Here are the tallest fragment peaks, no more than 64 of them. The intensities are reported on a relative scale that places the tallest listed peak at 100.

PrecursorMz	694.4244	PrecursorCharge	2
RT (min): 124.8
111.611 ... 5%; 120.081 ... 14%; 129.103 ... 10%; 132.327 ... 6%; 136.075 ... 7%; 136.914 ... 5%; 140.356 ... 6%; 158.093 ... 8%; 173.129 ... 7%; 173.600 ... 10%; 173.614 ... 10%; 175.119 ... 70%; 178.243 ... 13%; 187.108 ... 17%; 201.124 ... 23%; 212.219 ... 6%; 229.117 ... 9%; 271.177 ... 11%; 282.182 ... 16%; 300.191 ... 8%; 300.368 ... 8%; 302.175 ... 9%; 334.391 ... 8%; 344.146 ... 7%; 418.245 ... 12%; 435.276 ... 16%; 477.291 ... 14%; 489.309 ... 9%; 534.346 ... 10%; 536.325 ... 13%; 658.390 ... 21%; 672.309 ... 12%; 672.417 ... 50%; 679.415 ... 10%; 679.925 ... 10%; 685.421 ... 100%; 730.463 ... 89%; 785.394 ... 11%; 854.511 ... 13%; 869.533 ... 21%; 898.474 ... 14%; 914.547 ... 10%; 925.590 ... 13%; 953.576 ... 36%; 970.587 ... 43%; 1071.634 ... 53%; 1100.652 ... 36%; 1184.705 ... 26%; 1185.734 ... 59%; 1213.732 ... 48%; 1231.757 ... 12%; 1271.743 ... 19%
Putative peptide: VSLTTRPVVFLR (confidence 99%)
PTMs: none
Theoretical neutral mass: 1386.8347 Da
Share of listed intensity explained: 76%
Bond coverage: 7 of 11
Organism: Caenorhabditis elegans
Stretches of unproven order: V1-S2, T4-R6, P7-V8
Explained peaks: 175.12 y1, 435.28 y3, 534.35 y4, 730.46 y6, 187.11 b2, 300.19 b3, 658.39 b6, 854.51 b8, 953.58 b9, 477.29 b9++, 1100.65 b10, 1213.73 b11, 158.09 y1-NH3, 271.18 y2-NH3, 418.25 y3-NH3, 869.53 y7-NH3, 970.59 y8-NH3, 1071.63 y9-NH3, 536.33 y9-NH3++, 1184.71 y10-NH3, 1271.74 y11-NH3, 282.18 b3-H2O, 925.59 a9, 1185.73 a11, 685.42 precursor-H2O++, 173.13 internal-SL-CO, 201.12 internal-SL, 120.08 Imm-F

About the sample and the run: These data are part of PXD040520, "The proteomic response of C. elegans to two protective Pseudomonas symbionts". The sample was prepared from Caenorhabditis elegans. The sample: material: whole body; genotype: wild type; treatment: Pseudomonas lurida MYb11; time: 12 h post L4 (young adult); medium: peptone-free medium plates. Digested with trypsin. Instrument and fragmentation method: Orbitrap Fusion Lumos, HCD.